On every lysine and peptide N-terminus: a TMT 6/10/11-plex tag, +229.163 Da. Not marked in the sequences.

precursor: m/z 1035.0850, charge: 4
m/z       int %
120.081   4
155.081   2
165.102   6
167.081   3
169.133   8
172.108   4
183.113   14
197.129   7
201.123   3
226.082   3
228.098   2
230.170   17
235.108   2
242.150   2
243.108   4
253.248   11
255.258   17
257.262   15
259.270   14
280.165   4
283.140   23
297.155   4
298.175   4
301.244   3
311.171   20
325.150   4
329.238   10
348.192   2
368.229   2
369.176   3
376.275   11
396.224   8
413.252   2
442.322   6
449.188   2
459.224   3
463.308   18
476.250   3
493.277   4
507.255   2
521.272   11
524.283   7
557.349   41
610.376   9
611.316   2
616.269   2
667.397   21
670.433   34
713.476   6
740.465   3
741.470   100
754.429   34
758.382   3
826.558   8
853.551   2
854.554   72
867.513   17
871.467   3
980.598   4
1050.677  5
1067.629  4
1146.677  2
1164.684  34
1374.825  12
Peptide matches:
1) VLDLAIPVNRPGQIQSFLLPGNQNQQSILSGFSK (0.90)
Modifications: only the fixed ones
Molecular formula: C181[13C]8H308N48[15N]2O53
Theoretical neutral mass: 4136.3152 Da
Precursor mass error: -1.0 ppm
Share of listed intensity explained: 75%
Bond coverage: 15 of 33
Protein: Cupin type-1 domain-containing protein (KIW84_050649, A0A9D4WKG1)
Species: Pisum sativum
Neutral mass: 4136.311 Da
Fragment ions:
mz,ion
120.081,immonium F
155.081,PG internal
169.133,PV-CO internal
183.113,SI-H2O internal
197.129,PV internal
201.123,SI internal
230.170,cleaved tag
235.108,SF internal
242.150,QI internal
243.108,NQ internal
283.140,PGQ internal
301.244,a1
311.171,PVN internal
329.238,b1
348.192,SFL internal
376.275,y1
396.224,PGQI internal
442.322,b2
463.308,y2
476.250,IQSF internal
524.283,PGQIQ internal
557.349,b3
610.376,y3
611.316,PGQIQS internal
667.397,y4
670.433,b4
713.476,a5
741.470,b5
754.429,y5
826.558,a6
854.554,b6
867.513,y6
980.598,y7
1050.677,b8
1067.629,y8

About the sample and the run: The sample was sourced from Lathyrus oleraceus subsp. oleraceus. Recorded for this sample: material: seed protein isolate. The protein sample was treated with trypsin for digestion. Source instrument: Q Exactive.